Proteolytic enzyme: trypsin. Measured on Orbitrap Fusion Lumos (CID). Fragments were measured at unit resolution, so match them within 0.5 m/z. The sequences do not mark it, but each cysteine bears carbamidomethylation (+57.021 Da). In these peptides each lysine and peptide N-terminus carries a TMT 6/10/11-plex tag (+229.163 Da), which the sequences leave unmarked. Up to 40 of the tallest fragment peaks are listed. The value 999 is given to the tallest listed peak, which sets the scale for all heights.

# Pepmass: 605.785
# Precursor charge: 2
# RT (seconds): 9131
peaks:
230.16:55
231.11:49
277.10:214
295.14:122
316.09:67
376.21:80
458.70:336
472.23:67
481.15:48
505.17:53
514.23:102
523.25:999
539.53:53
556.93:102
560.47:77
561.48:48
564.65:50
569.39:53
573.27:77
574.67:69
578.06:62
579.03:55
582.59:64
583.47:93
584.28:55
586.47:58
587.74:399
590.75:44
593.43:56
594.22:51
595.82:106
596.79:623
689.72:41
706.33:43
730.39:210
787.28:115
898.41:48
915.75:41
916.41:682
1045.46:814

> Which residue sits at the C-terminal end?
It is phenylalanine (F).

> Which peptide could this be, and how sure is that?
LEEEGEEF
Confidence: almost certain, 99%
Not ruled out: none

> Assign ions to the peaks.
mz,ion
277.10,y2-18
295.14,y2
472.23,b2
481.15,y4
573.27,a3
583.47,b3-18
596.79,prec-18^2
730.39,b4
787.28,b5
898.41,b6-18
916.41,b6
1045.46,b7

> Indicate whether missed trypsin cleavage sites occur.
Count: 0.

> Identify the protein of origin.
Sterol carrier protein 2 (Scp2, P11915), residues 444 to 451; it is shared, with other genes numbering 1.

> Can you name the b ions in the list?
b2, b4, b5, b6 and b7.

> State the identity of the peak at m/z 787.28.
The ion at m/z 787.28 is b5, corresponding to the first 5 residues (LEEEG), charge 1+.